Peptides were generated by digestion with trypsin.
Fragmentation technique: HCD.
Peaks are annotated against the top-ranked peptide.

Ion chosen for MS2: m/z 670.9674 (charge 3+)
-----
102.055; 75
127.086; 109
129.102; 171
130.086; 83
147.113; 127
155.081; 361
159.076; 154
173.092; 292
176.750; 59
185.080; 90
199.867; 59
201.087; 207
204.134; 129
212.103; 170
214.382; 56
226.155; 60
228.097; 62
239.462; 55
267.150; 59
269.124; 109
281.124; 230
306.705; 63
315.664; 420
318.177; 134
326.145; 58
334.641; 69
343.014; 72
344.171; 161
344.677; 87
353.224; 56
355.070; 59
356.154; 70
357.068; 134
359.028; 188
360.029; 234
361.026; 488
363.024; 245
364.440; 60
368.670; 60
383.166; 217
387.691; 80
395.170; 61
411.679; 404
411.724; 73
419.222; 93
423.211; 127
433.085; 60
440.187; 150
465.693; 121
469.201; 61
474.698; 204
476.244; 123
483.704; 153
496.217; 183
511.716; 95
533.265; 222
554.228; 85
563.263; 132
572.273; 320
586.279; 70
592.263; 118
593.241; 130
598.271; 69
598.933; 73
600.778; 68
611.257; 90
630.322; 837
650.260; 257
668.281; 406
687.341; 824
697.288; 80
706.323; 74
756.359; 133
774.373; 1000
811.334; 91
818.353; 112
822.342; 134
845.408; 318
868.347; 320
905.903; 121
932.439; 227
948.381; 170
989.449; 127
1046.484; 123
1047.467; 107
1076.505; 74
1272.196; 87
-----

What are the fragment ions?
147.113  y1
204.134  y2
318.177  y4
419.222  y5
476.244  y6
533.265  y7
630.322  y8
315.664  y8 2+
687.341  y9
344.171  y9 2+
774.373  y10
387.691  y10 2+
845.408  y11
423.211  y11 2+
932.439  y12
989.449  y13
1046.484  y14
572.273  y15 2+
600.778  y16 2+
905.903  y26 2+
201.087  b2
469.201  b6
697.288  b10
811.334  b12
868.347  b13
129.102  y1-H2O
130.086  y1-NH3
756.359  y10-H2O
563.263  y15-H2O 2+
592.263  y16-NH3 2+
706.323  y20-NH3 2+
173.092  a2
127.086  int PG-CO
155.081  int PG
159.076  int SA
212.103  int PGG
269.124  int PGGG
326.145  int PGGGG
383.166  int PGGGGG
102.055  immonium E

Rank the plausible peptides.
{"AEPGGGGGGGGGGPGGSASGPGGTGGGK": "confident"}